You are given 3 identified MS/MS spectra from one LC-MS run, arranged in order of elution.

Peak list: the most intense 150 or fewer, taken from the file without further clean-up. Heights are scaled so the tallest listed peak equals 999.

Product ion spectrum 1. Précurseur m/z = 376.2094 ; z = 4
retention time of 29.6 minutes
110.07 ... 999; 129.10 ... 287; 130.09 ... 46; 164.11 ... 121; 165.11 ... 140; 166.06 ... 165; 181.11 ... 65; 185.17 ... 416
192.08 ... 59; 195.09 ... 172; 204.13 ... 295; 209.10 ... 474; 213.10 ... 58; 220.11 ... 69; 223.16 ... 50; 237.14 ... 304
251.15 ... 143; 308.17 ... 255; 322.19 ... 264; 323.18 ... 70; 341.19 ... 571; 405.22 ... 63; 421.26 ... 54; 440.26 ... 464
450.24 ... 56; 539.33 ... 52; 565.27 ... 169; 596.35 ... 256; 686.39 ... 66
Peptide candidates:
1. LVAHLQDEGVVHGK - strong, 90%
Fragment ions: imm H (110.07) | y1-18 (129.10) | y1-17 (130.09) | internal AH-28 (181.11) | a2 (185.17) | internal HG (195.09) | y2 (204.13) | internal AH (209.10) | internal HL-28 (223.16) | internal VH (237.14) | internal HL (251.15) | internal VAH (308.17) | internal AHL (322.19) | b6-17^2+ (323.18) | y3 (341.19) | b4 (421.26) | y4 (440.26) | internal AHLQ (450.24) | y5 (539.33) | y6 (596.35)

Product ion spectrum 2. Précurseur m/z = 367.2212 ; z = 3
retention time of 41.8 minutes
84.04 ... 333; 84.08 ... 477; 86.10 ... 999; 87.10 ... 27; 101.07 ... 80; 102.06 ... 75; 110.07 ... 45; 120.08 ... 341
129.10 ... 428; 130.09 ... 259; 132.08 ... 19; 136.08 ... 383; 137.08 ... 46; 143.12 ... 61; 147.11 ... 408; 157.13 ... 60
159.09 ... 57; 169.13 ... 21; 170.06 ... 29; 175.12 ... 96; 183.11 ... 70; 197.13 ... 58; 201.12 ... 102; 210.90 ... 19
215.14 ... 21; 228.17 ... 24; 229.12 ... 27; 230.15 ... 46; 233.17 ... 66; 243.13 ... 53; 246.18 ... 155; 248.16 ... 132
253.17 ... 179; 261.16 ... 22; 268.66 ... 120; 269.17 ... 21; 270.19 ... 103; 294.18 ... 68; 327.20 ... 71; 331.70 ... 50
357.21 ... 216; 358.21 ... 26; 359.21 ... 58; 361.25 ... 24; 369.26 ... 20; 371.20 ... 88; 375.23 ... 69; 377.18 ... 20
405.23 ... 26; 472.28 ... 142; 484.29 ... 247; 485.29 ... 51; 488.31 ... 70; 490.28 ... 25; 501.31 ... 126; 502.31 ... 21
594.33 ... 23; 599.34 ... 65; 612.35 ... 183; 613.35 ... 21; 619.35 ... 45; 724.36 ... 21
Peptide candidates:
1. LRVDQIEVK - very strong, 99%
Fragment ions: imm E-18 (84.04) | imm K-17 (84.08) | imm L/I (86.10) | imm L/I isotope (87.10) | imm Q (101.07) | imm E (102.06) | y1-18 (129.10) | y1-17 (130.09) | y1 (147.11) | internal EV-28 (201.12) | internal IE-28 (215.14) | y2-18 (228.17) | internal EV (229.12) | internal IE (243.13) | y2 (246.18) | b2-17 (253.17) | b2 (270.19) | y3-18 (357.21) | y3-18 isotope (358.21) | b3 (369.26) | internal RVD (371.20) | y3 (375.23) | b4 (484.29) | y4 (488.31) | b5-18 (594.33) | y5-17 (599.34) | b5 (612.35) | b5 isotope (613.35)

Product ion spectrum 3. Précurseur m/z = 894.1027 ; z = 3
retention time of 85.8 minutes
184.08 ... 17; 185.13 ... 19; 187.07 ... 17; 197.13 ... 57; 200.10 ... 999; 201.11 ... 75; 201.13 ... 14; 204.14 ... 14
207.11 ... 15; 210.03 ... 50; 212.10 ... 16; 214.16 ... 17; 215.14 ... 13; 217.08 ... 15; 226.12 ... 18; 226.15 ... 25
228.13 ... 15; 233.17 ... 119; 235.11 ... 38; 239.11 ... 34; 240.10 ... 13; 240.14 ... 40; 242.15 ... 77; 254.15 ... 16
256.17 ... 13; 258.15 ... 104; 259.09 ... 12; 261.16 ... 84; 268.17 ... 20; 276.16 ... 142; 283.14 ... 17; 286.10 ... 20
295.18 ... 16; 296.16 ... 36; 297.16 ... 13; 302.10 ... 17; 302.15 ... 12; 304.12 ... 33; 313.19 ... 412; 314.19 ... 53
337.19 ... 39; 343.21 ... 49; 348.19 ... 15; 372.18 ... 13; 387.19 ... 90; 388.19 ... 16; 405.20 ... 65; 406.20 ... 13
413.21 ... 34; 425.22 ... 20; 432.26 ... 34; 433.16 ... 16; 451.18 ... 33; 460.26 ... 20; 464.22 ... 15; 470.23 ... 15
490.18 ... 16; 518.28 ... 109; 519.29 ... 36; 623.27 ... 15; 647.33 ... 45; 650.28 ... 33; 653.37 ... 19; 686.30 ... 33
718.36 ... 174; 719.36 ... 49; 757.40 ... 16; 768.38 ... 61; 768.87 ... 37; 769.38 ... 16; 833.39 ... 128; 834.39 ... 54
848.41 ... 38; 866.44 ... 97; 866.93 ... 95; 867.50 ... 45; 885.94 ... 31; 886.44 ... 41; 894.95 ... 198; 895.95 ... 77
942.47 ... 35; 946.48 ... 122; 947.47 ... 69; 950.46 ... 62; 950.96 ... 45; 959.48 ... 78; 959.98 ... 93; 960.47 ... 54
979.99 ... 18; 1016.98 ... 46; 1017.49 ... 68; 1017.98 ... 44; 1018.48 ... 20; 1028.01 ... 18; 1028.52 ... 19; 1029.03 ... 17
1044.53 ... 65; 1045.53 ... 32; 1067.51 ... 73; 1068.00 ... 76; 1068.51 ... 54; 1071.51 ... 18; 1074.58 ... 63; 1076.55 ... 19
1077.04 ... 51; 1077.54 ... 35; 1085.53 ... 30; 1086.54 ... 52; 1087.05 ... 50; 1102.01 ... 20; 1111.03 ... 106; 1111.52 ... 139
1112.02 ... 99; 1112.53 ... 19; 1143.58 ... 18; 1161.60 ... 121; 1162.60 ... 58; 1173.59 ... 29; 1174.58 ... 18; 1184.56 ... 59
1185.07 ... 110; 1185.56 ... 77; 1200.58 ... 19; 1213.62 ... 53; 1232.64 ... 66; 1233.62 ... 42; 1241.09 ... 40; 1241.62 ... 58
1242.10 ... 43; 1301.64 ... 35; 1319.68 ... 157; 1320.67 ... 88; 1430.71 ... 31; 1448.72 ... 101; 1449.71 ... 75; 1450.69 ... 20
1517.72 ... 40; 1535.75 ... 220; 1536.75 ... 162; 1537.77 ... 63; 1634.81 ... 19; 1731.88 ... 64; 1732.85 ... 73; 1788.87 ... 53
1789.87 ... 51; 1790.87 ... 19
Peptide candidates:
1. AQLFSTDEGPVSESASKLDAELEEK - very strong, 99%
Fragment ions: internal EG (187.07) | internal PV (197.13) | b2 (200.10) | b2 isotope (201.11) | internal FS-28 (207.11) | internal QL-28 (214.16) | internal TD (217.08) | internal LF-28 (233.17) | internal FS (235.11) | internal QL (242.15) | internal GPV (254.15) | y2-18 (258.15) | internal EE (259.09) | internal LF (261.16) | y2 (276.16) | internal STD-18 (286.10) | b3-18 (295.18) | b3-17 (296.16) | internal DEG (302.10) | internal STD (304.12) | b3 (313.19) | b3 isotope (314.19) | internal LFS (348.19) | y3-18 (387.19) | y3-18 isotope (388.19) | y3 (405.20) | y3 isotope (406.20) | internal PVSE (413.21) | a4 (432.26) | b4 (460.26) | y4 (518.28) | y4 isotope (519.29) | y5 (647.33) | y6 (718.36) | y6 isotope (719.36) | y14^2+ (768.38) | y7 (833.39) | y7 isotope (834.39) | y16^2+ (866.44) | y17-18^2+ (885.94) | y17-17^2+ (886.44) | y8 (946.48) | y18-18^2+ (950.46) | y18-18^2+ isotope (950.96) | y18^2+ (959.48) | y18^2+ isotope (959.98) | y18^2+ 2nd isotope (960.47) | y19^2+ (1016.98) | b20^2+ (1017.49) | y20^2+ (1067.51) | y20^2+ isotope (1068.00) | y20^2+ 2nd isotope (1068.51) | y9 (1074.58) | y21-18^2+ (1102.01) | y21^2+ (1111.03) | y10-18 (1143.58) | y10 (1161.60) | y10 isotope (1162.60) | y22^2+ (1184.56) | y22^2+ isotope (1185.07) | y22^2+ 2nd isotope (1185.56) | y11 (1232.64) | y23^2+ (1241.09) | y12 (1319.68) | y13-18 (1430.71) | y13 (1448.72) | y14-18 (1517.72) | y14 (1535.75) | y14 isotope (1536.75) | y15 (1634.81) | y16 (1731.88) | y17 (1788.87) | y17 isotope (1789.87) | y17 2nd isotope (1790.87)

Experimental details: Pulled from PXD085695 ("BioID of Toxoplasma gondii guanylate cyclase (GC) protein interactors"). The sample was sourced from Toxoplasma gondii RH. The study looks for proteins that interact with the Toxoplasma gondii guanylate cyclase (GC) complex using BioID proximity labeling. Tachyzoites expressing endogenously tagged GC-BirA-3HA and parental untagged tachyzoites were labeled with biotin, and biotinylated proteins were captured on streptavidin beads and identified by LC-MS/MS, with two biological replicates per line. Sample conditions: strain: RH; material: tachyzoites (purified from human foreskin fibroblasts); treatment: biotin 160 µM; time: 18 h; medium: D10 medium on human foreskin fibroblasts; extract: streptavidin pull-down of biotinylated proteins, on-bead trypsin digest. Peptides were generated by digestion with trypsin. Data were collected on Q Exactive.